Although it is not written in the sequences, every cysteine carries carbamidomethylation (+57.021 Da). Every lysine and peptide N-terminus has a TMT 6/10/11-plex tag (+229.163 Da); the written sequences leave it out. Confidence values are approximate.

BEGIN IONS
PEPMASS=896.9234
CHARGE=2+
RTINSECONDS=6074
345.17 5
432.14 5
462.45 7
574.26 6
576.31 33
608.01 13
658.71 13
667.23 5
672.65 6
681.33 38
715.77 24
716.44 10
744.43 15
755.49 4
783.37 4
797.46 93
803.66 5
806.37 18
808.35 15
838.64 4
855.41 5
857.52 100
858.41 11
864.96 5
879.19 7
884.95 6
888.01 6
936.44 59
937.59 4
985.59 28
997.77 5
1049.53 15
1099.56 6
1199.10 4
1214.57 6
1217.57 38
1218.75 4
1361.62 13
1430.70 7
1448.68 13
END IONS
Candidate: MTNPAIQNDFSYY
Match probability: 0.99
Molecular formula: C78[13C]4H118N17[15N]O25S | Monoisotopic mass: 1791.8341 Da | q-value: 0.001 | Protein: CYFIP-related Rac1 interactor B (CYRIB, Q9NUQ9) | Residues: 147-159 | Peptide ends: one end was not made by the enzyme | Residues whose order the peaks leave open: M1-T2, P4-A5
Matched peaks: y(2) +YY at 345.17; y(3) +S at 432.14; y(6) +NDF at 808.35; y(7) +Q at 936.44; y(8) +I at 1049.53; y(10) +PA at 1217.57; b(2) +MT at 462.45; b(3) +N at 576.31; b(5) +PA at 744.43; b(6) +I at 857.52; b(7) +Q at 985.59; b(8) +N at 1099.56; b(9) +D at 1214.57; b(10) +F at 1361.62; b(11) +S at 1448.68; b(11)-18 at 1430.70; a(5) at 716.44; parent-18^2+ at 888.01; b(6) isotope at 858.41; y(7) isotope at 937.59; y(10) isotope at 1218.75

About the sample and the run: The origin of the sample is Homo sapiens. Conditions of this sample: fraction: 2. Digestion enzyme: trypsin. Instrument = Orbitrap Fusion Lumos; fragmentation = CID. Fragment masses are of low resolution, good to about 0.5 m/z.